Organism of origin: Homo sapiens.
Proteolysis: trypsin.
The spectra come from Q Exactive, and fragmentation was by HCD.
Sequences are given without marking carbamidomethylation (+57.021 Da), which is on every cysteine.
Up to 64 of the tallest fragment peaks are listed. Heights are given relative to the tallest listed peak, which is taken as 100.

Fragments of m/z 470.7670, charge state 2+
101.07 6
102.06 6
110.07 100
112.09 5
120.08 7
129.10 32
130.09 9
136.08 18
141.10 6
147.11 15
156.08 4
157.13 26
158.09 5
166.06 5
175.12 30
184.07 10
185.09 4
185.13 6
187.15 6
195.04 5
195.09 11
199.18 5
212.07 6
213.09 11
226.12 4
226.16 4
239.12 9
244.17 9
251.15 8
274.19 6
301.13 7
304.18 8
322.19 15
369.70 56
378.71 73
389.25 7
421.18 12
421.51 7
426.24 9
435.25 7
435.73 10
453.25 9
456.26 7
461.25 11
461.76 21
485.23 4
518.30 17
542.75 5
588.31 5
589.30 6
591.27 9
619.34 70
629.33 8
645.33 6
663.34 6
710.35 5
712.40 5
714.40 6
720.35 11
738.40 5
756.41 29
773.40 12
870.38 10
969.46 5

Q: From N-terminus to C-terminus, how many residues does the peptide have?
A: 8 amino acid residues.

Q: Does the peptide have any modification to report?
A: None to report.

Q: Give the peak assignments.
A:
102.06	immonium E
110.07	immonium H
112.09	immonium R-NH3
157.13	a2
158.09	y1-NH3
175.12	y1
185.13	b2
239.12	int. HT
251.15	int. LH
304.18	b3-H2O
322.19	b3
369.70	y6-H2O^2+
378.71	y6^2+
389.25	y3
426.24	y7-H2O^2+
435.25	y7^2+
461.76	p-H2O^2+
518.30	y4
619.34	y5
738.40	y6-H2O
756.41	y6

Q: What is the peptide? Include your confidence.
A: ALHTEITR (99%)